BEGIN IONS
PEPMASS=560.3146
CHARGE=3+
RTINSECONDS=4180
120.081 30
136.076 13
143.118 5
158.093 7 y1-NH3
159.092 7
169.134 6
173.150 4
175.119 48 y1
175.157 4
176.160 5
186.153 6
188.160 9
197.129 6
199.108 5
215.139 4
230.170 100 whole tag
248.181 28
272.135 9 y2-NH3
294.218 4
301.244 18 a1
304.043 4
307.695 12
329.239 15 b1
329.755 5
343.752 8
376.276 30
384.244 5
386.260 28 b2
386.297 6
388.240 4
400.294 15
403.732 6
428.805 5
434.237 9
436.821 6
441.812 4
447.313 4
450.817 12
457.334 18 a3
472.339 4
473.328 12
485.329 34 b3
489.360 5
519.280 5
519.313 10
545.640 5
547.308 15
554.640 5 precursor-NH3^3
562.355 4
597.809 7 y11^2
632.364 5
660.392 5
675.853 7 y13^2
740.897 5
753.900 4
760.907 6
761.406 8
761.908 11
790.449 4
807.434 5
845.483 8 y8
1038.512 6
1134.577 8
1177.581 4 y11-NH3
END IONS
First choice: (tmt)-VGVPTETGALTLNR and a sodium ion in place of a proton (+21.982 Da), position not fixed by the fragments
Posterior probability: 40%

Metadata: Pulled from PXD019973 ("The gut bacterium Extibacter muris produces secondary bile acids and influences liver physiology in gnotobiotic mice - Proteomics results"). Sample from Mus musculus. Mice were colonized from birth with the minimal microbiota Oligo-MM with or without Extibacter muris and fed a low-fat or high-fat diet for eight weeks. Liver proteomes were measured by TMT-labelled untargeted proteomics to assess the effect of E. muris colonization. Recorded for this sample: material: liver. The protease here was trypsin. Instrument of acquisition: Q Exactive HF.